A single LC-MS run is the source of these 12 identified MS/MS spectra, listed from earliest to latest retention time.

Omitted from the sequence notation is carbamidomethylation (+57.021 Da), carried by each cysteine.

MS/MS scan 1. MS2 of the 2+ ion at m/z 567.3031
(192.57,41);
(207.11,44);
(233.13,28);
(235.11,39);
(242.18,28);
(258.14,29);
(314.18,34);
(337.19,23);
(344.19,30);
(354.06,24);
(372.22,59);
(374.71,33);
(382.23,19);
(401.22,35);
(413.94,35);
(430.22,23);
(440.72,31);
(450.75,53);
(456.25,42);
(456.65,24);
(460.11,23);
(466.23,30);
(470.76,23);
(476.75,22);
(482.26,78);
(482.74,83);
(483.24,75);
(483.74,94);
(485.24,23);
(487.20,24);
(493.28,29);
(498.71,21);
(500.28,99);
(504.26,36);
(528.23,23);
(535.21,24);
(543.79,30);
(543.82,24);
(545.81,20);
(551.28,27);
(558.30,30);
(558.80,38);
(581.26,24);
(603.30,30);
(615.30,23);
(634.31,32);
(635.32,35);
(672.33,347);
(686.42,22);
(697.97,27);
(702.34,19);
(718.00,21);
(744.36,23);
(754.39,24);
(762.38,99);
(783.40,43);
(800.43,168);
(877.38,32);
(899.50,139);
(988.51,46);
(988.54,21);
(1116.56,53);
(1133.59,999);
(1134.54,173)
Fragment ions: y3+ +PQK (372.22), y4+ +Q (500.28), y5+ +D (615.30), y6+ +G (672.33), y7+ +K (800.43), y8+ +V (899.50), b2+ +SF (235.11), b6+ (634.31), b7+ +Q (762.38), b8++ +P (430.22), y2-NH3+ (258.14), y7-NH3+ (783.40), b7-H2O+ (744.36), b9-H2O++ (485.24), a2+ (207.11), precursor-H2O++ (558.30), precursor-NH3++ (558.80), precursor+ (1133.59)
Sequence: SFVKGDQPQK
Confidence in the match: high, 99%
Other possibilities: none

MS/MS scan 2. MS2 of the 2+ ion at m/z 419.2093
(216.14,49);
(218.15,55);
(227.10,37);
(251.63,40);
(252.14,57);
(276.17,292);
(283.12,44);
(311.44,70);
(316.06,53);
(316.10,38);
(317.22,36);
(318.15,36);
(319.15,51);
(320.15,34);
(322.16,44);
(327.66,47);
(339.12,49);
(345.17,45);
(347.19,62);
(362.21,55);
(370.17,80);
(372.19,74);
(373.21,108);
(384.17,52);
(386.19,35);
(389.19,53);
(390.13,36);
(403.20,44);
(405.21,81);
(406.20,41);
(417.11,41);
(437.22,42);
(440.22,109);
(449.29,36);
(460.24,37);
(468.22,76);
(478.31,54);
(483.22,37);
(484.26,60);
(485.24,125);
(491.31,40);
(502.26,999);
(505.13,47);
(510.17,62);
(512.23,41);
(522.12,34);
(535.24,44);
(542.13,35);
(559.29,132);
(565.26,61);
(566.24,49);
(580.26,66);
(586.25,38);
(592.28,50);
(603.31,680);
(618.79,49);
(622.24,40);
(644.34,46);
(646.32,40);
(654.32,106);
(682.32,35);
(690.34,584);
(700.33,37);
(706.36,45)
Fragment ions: y2+ +TR (276.17), y3+ +E (405.21), y4+ +P (502.26), y5+ +T (603.31), y6+ +S (690.34), y4-NH3+ (485.24), b3-H2O+ (318.15), int(PE) (227.10)
Sequence: FSTPETR
Confidence in the match: high, 99%
Other possibilities: none

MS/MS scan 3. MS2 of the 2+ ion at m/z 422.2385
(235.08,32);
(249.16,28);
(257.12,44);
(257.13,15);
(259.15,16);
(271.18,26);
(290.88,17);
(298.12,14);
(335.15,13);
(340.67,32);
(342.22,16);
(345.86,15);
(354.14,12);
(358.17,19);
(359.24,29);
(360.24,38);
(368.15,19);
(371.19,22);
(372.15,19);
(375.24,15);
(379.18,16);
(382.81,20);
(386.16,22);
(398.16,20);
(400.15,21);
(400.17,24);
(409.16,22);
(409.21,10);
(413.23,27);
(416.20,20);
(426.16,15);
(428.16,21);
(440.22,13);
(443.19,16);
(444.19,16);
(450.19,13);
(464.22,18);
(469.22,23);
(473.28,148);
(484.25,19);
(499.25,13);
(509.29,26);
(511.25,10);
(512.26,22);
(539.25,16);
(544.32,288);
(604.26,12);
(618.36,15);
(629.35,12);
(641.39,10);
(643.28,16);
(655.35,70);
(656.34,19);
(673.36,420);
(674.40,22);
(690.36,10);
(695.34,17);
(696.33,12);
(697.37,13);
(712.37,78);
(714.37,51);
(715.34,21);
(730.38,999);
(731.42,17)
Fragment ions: y3+ +ALR (359.24), y4+ +N (473.28), y5+ +A (544.32), y6+ +E (673.36), y7+ +G (730.38), b4+ (371.19), y2-NH3+ (271.18), y3-NH3+ (342.22), y6-H2O+ (655.35), y6-NH3+ (656.34), y7-H2O+ (712.37), b6-NH3+ (539.25), precursor-H2O++ (413.23), int(GEAN) (372.15)
Sequence: IGEANALR
Confidence in the match: high, 99%
Other possibilities: none

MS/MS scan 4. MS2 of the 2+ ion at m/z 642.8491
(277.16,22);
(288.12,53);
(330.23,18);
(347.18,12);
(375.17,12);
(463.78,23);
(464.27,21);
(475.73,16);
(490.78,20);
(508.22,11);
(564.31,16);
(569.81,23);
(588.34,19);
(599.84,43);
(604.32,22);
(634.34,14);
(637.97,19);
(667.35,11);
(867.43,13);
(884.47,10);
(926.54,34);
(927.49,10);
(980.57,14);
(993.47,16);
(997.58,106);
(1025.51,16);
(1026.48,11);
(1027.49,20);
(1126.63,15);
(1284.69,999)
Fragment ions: y8+ (926.54), y8++ (463.78), y9+ +A (997.58), y10+ +E (1126.63), b3+ +SAE (288.12), b10+ (1025.51), y9-NH3++ (490.78), precursor-NH3++ (634.34), precursor+ (1284.69)
Sequence: SAEAPGRLENLK
Confidence in the match: fairly high, 90%
Other possibilities: none

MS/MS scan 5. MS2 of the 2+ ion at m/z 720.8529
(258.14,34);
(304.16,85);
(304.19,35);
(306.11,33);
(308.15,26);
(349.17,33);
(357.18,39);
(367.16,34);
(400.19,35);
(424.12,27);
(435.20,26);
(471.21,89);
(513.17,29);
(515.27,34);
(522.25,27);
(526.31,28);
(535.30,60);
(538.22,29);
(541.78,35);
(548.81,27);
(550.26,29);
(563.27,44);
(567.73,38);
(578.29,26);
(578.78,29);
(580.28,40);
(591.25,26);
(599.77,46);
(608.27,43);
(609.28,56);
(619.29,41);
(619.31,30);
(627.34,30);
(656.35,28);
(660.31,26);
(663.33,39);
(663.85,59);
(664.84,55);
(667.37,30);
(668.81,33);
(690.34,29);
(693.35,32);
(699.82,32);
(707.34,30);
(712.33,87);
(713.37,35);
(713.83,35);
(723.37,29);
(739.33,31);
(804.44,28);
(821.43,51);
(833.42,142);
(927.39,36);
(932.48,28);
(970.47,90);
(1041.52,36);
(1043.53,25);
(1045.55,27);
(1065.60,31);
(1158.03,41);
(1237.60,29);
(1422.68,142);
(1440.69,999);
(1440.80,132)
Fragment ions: y2+ +ER (304.16), y7+ (833.42), y8+ +H (970.47), y9+ +A (1041.52), y10++ +N (578.29), y12++ +AV (663.33), b4+ (400.19), b5+ +A (471.21), b6+ +H (608.27), y11-NH3+ (1237.60), y11-NH3++ (619.29), b6-NH3+ (591.25), a3+ (258.14), a6+ (580.28), precursor-NH3++ (712.33), precursor+ (1440.69)
Sequence: DAVNAHLVMADER
Confidence in the match: high, 98%
Other possibilities: none

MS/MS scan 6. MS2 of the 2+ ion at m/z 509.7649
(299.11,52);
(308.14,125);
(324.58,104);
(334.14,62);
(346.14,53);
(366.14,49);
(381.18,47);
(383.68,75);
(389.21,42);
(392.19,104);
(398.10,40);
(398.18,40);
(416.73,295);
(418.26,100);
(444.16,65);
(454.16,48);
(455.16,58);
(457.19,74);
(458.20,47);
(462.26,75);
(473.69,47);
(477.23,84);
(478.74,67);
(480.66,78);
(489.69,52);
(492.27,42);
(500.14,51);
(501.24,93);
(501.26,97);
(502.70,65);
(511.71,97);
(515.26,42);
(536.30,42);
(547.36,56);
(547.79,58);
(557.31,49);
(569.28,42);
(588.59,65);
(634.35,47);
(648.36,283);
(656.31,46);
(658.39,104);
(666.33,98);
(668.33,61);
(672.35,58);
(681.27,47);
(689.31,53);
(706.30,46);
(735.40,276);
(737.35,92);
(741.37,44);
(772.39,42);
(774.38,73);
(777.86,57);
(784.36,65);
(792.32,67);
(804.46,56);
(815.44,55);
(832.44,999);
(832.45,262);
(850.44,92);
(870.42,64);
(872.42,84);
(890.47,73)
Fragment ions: y4+ (418.26), y6+ +TE (648.36), y7+ +S (735.40), y8+ +P (832.44), y8++ (416.73), b8+ (872.42), precursor-NH3++ (501.26)
Sequence: WPSTESLAK
Confidence in the match: high, 99%
Other possibilities: none

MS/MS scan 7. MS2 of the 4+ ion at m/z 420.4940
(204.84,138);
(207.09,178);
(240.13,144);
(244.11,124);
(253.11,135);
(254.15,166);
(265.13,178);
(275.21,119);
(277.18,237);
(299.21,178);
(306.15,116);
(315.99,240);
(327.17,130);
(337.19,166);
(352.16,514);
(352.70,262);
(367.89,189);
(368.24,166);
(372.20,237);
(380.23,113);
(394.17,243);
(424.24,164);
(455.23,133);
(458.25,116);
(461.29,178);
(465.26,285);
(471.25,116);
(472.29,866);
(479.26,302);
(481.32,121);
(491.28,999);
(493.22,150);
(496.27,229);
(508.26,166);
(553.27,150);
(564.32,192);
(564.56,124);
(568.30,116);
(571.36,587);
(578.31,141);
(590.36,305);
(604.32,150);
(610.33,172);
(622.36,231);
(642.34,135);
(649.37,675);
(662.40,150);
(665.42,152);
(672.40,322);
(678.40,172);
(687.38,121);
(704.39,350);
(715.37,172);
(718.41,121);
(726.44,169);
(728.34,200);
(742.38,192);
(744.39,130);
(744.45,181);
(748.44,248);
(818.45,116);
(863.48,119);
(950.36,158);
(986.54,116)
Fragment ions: y2+ +KK (275.21), y4+ +TD (491.28), y5+ +V (590.36), y6+ +N (704.39), y6++ (352.70), b5+ (564.32), b7+ +LA (748.44), y6-NH3+ (687.38)
Sequence: VVDHLLANINVTDKK
Confidence in the match: fairly high, 90%
Other possibilities: none

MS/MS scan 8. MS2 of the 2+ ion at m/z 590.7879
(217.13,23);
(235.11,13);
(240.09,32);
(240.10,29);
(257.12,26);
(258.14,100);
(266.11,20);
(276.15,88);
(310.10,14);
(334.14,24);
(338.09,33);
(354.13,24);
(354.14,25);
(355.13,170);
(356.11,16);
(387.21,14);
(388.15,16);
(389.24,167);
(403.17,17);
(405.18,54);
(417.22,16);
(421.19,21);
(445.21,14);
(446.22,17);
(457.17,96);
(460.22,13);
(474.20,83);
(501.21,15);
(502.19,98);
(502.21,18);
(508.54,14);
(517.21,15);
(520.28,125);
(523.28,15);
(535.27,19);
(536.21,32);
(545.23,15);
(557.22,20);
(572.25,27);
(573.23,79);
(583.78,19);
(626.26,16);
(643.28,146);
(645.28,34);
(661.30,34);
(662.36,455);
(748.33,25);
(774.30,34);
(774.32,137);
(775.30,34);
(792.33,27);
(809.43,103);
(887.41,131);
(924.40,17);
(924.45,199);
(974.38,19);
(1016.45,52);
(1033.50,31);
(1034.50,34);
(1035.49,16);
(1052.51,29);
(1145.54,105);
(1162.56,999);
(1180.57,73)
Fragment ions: y2+ +EK (276.15), y3+ +I (389.24), y4+ +M (520.28), y6+ +AA (662.36), y7+ +F (809.43), y8+ +D (924.45), y9+ +Q (1052.51), b2+ +QQ (257.12), b6+ (661.30), b7+ +M (792.33), y2-H2O+ (258.14), y9-H2O+ (1034.50), y9-NH3+ (1035.49), b2-NH3+ (240.10), b3-H2O+ (354.14), b3-NH3+ (355.13), b4-H2O+ (501.21), b4-NH3+ (502.19), b5-H2O+ (572.25), b5-NH3+ (573.23), b6-H2O+ (643.28), b7-H2O+ (774.32), b7-NH3+ (775.30), b8-H2O+ (887.41), b9-H2O+ (1016.45), precursor+ (1180.57), int(DFA) (334.14), int(AAMI) (387.21), int(DFAA) (405.18), int(FAAM) (421.19), int(AMIE) (445.21)
Sequence: QQDFAAMIEK
Confidence in the match: high, 99%
Other possibilities: none

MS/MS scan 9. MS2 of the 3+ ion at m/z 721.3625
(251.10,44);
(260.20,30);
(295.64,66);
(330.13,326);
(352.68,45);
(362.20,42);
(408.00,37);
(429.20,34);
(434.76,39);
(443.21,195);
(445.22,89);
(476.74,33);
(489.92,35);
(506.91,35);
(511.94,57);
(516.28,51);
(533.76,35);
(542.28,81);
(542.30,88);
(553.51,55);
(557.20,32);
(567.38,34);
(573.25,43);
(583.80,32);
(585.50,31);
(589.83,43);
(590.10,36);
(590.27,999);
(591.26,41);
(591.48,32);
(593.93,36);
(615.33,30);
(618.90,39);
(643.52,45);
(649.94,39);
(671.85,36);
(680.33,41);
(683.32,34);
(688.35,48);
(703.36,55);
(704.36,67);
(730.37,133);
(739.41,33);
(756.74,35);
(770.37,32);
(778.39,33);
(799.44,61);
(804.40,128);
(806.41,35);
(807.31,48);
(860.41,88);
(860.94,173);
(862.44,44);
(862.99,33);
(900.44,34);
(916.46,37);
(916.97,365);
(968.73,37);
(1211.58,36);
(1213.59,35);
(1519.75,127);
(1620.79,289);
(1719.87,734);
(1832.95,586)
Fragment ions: y5+ (590.27), y5++ (295.64), y6+ +L (703.36), y7+ +T (804.40), y13+ (1519.75), y14+ +T (1620.79), y15+ +V (1719.87), y16+ +I (1832.95), y16++ (916.97), b3+ +DDV (330.13), b4+ +I (443.21), b5+ +V (542.28), b7+ +TR (799.44), b13++ (730.37), y5-NH3+ (573.25), b14-NH3++ (778.39)
Sequence: DDVIVTRPNSNFTLPGCTR
Confidence in the match: high, 99%
Other possibilities: none

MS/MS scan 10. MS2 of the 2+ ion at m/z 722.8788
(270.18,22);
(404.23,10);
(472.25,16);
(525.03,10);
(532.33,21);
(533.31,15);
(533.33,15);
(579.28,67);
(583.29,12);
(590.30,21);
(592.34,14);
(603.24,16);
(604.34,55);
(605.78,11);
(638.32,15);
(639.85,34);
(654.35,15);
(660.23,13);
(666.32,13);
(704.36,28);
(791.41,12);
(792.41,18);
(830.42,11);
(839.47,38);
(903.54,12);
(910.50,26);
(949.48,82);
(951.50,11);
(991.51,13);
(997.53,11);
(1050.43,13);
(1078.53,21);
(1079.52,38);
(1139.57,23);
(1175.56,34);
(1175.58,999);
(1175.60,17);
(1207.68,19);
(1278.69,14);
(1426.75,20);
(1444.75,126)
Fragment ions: y4+ (532.33), y7+ +SGD (791.41), y9+ +GT (949.48), y10+ +E (1078.53), y11+ +P (1175.58), b3+ +IGV (270.18), b7+ (654.35), y11-H2O++ (579.28), precursor+ (1444.75)
Sequence: IGVPEGTSGDMLLR
Confidence in the match: fairly high, 90%
Other possibilities: none

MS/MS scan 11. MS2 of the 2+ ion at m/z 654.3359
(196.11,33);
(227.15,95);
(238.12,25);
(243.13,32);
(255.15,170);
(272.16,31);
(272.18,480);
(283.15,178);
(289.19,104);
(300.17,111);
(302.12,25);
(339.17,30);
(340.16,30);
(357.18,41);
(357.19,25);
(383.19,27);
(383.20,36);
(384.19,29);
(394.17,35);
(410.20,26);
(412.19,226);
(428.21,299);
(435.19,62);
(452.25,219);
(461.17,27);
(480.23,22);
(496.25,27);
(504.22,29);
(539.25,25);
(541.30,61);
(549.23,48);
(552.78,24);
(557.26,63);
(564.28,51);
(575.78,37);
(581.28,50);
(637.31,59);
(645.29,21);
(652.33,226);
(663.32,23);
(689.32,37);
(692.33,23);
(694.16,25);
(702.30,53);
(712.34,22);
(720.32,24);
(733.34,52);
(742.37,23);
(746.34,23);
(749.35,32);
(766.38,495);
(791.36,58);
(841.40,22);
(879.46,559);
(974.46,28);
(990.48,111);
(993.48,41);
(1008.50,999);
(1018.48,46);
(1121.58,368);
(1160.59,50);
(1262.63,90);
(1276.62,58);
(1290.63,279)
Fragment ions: y3+ +AAK (289.19), y4+ +Y (452.25), y6+ +AE (652.33), y7+ +N (766.38), y8+ +L (879.46), y9+ +E (1008.50), y10+ +L (1121.58), b2+ +WL (300.17), y3-NH3+ (272.16), y7-NH3+ (749.35), y9-H2O+ (990.48), y10-NH3++ (552.78), a2+ (272.18), int(ELN-H2O) (339.17), int(ELN) (357.18), int(AEYA) (435.19)
Sequence: WLELNAEYAAK
Confidence in the match: high, 99%
Other possibilities: none

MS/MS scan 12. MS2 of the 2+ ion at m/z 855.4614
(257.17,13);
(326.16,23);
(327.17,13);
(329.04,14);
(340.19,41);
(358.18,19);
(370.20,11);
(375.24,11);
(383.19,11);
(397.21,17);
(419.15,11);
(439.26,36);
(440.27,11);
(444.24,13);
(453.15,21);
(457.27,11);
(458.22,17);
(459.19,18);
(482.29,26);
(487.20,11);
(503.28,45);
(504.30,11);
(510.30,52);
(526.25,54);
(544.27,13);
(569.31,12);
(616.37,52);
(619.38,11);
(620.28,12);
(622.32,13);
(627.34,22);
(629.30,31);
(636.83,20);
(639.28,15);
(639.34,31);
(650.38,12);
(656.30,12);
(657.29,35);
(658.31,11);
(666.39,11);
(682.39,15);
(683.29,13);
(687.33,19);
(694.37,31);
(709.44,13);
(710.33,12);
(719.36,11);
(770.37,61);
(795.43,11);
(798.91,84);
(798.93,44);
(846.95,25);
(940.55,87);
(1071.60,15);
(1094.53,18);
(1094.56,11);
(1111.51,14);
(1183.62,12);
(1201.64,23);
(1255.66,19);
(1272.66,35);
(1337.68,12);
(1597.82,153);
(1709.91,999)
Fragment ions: y4+ (503.28), y5+ +I (616.37), y8+ +PNL (940.55), y9+ +M (1071.60), y14++ (798.91), b3+ +IPE (340.19), b4+ +V (439.26), b5+ +A (510.30), b6+ +E (639.34), b7+ +M (770.37), b10+ +PNL (1094.56), y10-NH3+ (1183.62), y11-H2O++ (627.34), precursor-NH3++ (846.95), int(PEVA) (397.21), int(PNLIEV) (666.39)
Sequence: IPEVAEMPNLIEVQK
Confidence in the match: high, 99%
Other possibilities: none

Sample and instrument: Sample source (organism): Brucella abortus. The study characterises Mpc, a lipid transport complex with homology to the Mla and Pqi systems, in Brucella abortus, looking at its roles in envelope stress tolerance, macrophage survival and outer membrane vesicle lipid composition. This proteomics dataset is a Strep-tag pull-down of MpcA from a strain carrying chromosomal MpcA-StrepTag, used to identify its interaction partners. Recorded for this sample: material: cell lysate; extract: Strep-tag affinity pull-down of MpcA (MagStrep XT beads). The protease here was trypsin. The measurements were made on timsTOF Pro.